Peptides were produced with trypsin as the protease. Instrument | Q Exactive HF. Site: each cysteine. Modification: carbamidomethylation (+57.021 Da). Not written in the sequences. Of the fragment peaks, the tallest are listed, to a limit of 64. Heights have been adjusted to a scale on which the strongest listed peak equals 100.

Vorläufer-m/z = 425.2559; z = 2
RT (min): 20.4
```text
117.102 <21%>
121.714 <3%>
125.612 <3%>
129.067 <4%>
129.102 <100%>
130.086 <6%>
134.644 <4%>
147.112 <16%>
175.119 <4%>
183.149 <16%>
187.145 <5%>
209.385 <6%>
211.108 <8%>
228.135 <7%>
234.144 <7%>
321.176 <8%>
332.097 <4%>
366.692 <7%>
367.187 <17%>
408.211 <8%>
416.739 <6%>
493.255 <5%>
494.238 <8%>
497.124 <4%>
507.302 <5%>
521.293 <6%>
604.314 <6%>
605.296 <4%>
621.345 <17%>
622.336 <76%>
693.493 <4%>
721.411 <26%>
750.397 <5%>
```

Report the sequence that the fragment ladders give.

Neutral precursor mass: 848.497 Da, from m/z 425.2559 at charge 2+.

y series, read from the C-terminus, beginning at water plus a proton (19.018):
y1 147.112: +128.094 = K
y2 234.144: +87.032 = S
y3 321.176: +87.032 = S
y4 408.211: +87.035 = S
y5 521.293: +113.082 = L/I
y6 622.336: +101.043 = T
y7 721.411: +99.075 = V
Delta (MH+ - last y): 128.09 = K

Answer: the peptide is KVTLSSSK, with calculated mass 848.497 Da. The mass differences alone cannot distinguish L from I.

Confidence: 99%
Peaks accounted for: 129.102 = y1-H2O+; 130.086 = y1-NH3+; 147.112 = y1+; 234.144 = y2+; 321.176 = y3+; 408.211 = y4+; 416.739 = prec-NH3++; 521.293 = y5+; 622.336 = y6+; 721.411 = y7+